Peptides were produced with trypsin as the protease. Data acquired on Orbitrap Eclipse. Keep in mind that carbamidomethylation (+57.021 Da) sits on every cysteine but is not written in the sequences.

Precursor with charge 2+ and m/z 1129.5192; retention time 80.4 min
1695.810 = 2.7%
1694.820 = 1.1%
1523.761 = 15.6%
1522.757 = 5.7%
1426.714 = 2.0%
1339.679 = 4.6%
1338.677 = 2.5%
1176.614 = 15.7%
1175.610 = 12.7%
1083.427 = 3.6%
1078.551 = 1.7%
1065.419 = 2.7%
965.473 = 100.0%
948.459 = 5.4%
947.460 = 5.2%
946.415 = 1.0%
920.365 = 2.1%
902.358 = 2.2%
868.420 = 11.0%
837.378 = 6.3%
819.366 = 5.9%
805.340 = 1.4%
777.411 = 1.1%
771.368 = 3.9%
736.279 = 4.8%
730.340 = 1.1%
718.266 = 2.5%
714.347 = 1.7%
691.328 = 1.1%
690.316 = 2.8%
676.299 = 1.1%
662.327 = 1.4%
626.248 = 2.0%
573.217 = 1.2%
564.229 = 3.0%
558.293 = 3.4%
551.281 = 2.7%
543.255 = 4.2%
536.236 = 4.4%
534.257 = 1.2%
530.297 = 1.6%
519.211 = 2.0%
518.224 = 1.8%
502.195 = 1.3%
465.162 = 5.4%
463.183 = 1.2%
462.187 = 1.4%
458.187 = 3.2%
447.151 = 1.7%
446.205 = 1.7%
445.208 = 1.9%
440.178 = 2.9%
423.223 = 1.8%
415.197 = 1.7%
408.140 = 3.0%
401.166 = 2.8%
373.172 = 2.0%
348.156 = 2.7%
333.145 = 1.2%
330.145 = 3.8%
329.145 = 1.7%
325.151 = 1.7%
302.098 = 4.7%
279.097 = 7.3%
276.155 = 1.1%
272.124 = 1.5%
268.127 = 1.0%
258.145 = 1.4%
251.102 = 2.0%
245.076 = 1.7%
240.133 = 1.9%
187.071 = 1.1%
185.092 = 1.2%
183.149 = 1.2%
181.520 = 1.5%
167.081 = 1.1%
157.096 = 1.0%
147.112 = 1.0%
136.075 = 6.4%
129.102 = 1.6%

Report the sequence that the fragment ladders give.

The precursor's neutral mass is 2257.024 Da, given m/z 1129.5192 and charge 2+.

y series, read from the C-terminus, starting from water plus a proton (19.018):
y1 147.112: +128.094 = K
y2 276.155: +129.043 = E
y3 423.223: +147.068 = F
y4 551.281: +128.058 = Q
y5 714.347: +163.066 = Y
y6 771.368: +57.021 = G
y7 868.420: +97.052 = P
y8 965.473: +97.053 = P
y9 1078.551: +113.078 = L/I
y10 1175.610: +97.059 = P
y11 1338.677: +163.067 = Y
y13 1522.757: +184.080 = a gap consistent with P + S
y15 1694.820: +172.063 = a gap consistent with D + G
From the final y ion to the whole peptide (MH+): 563.21 = a gap that this step does not resolve

Stepping through the b ions from the N-terminus, beginning from a proton (1.007):
b2 279.097: +278.090 = a gap consistent with D + Y, or F + M, or M + M(+15.99)
b3 408.140: +129.043 = E
b4 465.162: +57.022 = G
b5 564.229: +99.067 = V
b7 736.279: +172.050 = a gap consistent with D + G
b9 920.365: +184.086 = a gap consistent with P + S
b10 1083.427: +163.062 = Y

Reading, N- to C-terminus: <gap 278.090>EGV<gap 172.050><gap 184.086>YPLPPGYQFEK (unresolved stretches are given as masses). Mass does not tell L from I, so L stands for either.

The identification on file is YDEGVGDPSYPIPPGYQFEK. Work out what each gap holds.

278.090 Da is YD, whose residues add up to 278.090.
172.050 Da is GD, whose residues add up to 172.048.
184.086 Da is PS, whose residues add up to 184.085.
Whole peptide: calculated 2257.022 Da, measured 2257.024.

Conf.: very high
What each peak is: 965.47 [y(8)+] | 1176.61 [y(10)+ 13C] | 1175.61 [y(10)+] | 868.42 [y(7)+] | 279.10 [b(2)+] | 136.08 [imm. Y] | 1522.76 [y(13)+] | 465.16 [b(4)+] | 948.46 [y(8)-H2O+ 13C] | 947.46 [y(8)-H2O+] | 736.28 [b(7)+] | 302.10 [int DEG] | 536.24 [a(5)+] | 543.26 [int PPGYQ] | 771.37 [y(6)+] | 330.15 [int PSY-H2O] | 1083.43 [b(10)+] | 558.29 [int PSYPI] | 564.23 [b(5)+] | 408.14 [b(3)+] | 401.17 [int DEGV] | 348.16 [int PSY] | 551.28 [y(4)+] | 1065.42 [b(10)-H2O+] | 1338.68 [y(11)+] | 718.27 [b(7)-H2O+] | 902.36 [b(9)-H2O+] | 920.37 [b(9)+] | 251.10 [a(2)+] | 445.21 [int PSYP] | 423.22 [y(3)+] | 446.21 [int PGYQ] | 245.08 [int DE] | 447.15 [b(4)-H2O+] | 1078.55 [y(9)+] | 415.20 [int PPGY] | 714.35 [y(5)+] | 329.15 [int GVGD] | 129.10 [y(1)-H2O+] | 272.12 [int VGD] | 258.15 [y(2)-H2O+] | 463.18 [int DPSY] | 185.09 [int PS] | 534.26 [y(4)-NH3+] | 276.16 [y(2)+] | 1694.82 [y(15)+] | 167.08 [int PS-H2O] | 187.07 [int EG] | 157.10 [int GV] | 147.11 [y(1)+]